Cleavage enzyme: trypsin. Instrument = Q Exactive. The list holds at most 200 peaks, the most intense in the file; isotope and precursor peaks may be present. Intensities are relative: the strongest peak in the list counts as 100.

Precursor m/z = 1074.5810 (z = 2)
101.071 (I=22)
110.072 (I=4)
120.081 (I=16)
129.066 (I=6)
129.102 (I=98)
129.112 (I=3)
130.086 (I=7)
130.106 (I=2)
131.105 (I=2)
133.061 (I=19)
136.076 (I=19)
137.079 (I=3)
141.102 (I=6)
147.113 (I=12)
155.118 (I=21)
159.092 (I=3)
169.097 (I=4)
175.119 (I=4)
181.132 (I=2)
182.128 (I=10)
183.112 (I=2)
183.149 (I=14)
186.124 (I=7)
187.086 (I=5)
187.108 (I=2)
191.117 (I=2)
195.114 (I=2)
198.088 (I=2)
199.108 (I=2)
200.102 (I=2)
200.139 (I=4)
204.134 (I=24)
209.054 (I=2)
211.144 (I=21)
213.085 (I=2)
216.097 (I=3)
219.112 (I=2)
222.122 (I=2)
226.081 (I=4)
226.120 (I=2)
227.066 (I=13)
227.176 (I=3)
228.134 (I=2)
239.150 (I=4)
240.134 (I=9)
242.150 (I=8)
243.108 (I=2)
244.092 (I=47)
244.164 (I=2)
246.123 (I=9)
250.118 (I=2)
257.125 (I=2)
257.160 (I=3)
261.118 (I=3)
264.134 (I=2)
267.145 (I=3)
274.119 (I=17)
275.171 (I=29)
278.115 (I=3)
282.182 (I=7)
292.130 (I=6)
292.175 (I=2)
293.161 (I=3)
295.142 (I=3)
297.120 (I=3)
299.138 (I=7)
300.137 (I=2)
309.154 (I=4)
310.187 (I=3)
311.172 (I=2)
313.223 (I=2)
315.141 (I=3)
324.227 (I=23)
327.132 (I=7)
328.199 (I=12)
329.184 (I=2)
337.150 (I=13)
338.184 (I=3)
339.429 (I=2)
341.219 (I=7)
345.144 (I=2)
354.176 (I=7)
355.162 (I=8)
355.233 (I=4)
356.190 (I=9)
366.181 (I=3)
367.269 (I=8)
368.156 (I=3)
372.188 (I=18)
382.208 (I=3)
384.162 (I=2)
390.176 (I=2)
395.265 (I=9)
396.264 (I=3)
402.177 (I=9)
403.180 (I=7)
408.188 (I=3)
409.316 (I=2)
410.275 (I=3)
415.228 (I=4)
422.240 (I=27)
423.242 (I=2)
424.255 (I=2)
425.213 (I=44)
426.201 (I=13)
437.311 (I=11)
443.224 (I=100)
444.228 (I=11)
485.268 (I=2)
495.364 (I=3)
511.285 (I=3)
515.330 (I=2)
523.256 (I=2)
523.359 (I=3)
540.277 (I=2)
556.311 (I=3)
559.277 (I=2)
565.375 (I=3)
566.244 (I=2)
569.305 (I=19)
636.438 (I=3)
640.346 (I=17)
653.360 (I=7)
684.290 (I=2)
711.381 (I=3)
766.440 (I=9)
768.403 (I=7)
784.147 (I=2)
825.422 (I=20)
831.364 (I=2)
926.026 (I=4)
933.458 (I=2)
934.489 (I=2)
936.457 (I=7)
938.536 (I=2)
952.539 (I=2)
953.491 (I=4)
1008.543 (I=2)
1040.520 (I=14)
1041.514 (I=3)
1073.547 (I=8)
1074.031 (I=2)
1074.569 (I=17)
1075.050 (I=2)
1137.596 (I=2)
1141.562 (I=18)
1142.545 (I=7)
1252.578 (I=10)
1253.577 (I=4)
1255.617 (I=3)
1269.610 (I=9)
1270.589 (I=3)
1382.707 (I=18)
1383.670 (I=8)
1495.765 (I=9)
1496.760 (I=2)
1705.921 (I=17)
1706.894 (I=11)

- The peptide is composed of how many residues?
  21 residues long.

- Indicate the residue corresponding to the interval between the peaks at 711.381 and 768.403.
  The two peaks differ by 57.022; this matches glycine (G), residue mass 57.021.

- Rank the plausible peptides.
  DQKAPIILQTSQGGAAFFAGK - secure

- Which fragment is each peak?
    101.071 Q immonium
  120.081 F immonium
  129.066 internal GA
  129.102 y1-H2O
  130.086 y1-NH3
  130.106 y1-H2O iso1
  141.102 internal AP-CO
  147.113 y1
  169.097 internal AP
  183.149 internal PI-CO
  186.124 y2-H2O
  187.108 y2-NH3
  191.117 internal AF-CO
  200.102 internal GAA
  200.139 internal KA
  204.134 y2
  211.144 internal PI
  216.097 a2
  219.112 internal AF
  226.081 b2-H2O
  227.066 b2-NH3
  227.176 internal II
  242.150 internal LQ
  243.108 internal QGG
  244.092 b2
  257.125 internal GGAA
  257.160 y3-H2O
  275.171 y3
  282.182 internal API
  295.142 internal FF
  324.227 internal PII
  328.199 internal QKA
  354.176 b3-H2O
  355.162 b3-NH3
  355.233 internal ILQ
  366.181 internal AFF
  372.188 b3
  395.265 internal APII
  410.275 internal KAPI
  415.228 a4
  422.240 y4
  423.242 y4 iso1
  425.213 b4-H2O
  426.201 b4-NH3
  437.311 internal PIIL
  443.224 b4
  444.228 b4 iso1
  523.256 b5-NH3
  540.277 b5
  569.305 y5
  640.346 y6
  653.360 b6
  711.381 y7
  766.440 b7
  768.403 y8
  825.422 y9
  936.457 y10-NH3
  953.491 y10
  1008.543 y20-NH3^2+
  1040.520 y11
  1074.569 parent^2+
  1141.562 y12
  1252.578 y13-NH3
  1253.577 y13-NH3 iso1
  1269.610 y13
  1382.707 y14
  1705.921 y17